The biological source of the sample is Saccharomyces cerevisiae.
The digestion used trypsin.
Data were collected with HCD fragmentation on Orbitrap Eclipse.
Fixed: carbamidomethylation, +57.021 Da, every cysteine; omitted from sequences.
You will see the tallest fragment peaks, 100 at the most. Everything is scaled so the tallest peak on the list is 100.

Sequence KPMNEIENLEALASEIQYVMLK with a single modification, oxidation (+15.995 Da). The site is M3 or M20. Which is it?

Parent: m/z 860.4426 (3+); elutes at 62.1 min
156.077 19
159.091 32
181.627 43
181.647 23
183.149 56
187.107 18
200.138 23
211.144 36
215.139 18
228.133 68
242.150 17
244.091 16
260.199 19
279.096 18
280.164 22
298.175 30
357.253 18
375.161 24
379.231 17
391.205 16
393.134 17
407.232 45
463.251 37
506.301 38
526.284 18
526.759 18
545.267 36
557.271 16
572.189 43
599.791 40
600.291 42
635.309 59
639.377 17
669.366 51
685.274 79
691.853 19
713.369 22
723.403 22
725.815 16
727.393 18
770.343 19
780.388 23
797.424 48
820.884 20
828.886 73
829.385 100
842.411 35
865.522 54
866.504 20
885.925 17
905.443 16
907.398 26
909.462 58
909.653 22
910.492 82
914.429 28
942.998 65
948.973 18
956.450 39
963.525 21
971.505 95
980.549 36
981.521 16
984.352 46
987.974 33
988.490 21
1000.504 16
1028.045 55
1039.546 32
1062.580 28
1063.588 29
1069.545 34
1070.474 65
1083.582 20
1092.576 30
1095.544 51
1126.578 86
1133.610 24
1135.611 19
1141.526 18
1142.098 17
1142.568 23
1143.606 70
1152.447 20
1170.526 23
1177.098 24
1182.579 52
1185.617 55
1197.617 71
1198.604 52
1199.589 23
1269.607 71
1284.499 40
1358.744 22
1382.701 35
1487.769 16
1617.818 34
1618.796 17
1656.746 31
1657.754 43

Judged by y7 at 910.492, y9 at 1126.578 and b11 at 1269.607, the fit is to M20 and not to M3. Position of the modification: M20. Written out: KPMNEIENLEALASEIQYVM[Oxidation]LK.

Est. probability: 99%
Peak annotations:
y9	1126.578
y7	910.492
b11	1269.607
y10	1197.617
b11^2	635.309
y5	669.366
y6	797.424
y3	407.232
b5	600.291
b10^2	599.791
b8	956.450
y4	506.301
b7	842.411
b12	1382.701
b9	1069.545
y8	1039.546
y9-64 isotope	1063.588
y9-64	1062.580
y6-17	780.388
b6	713.369
b12^2	691.853
y2	260.199
b9-17^2	526.759
y17-18^2	981.521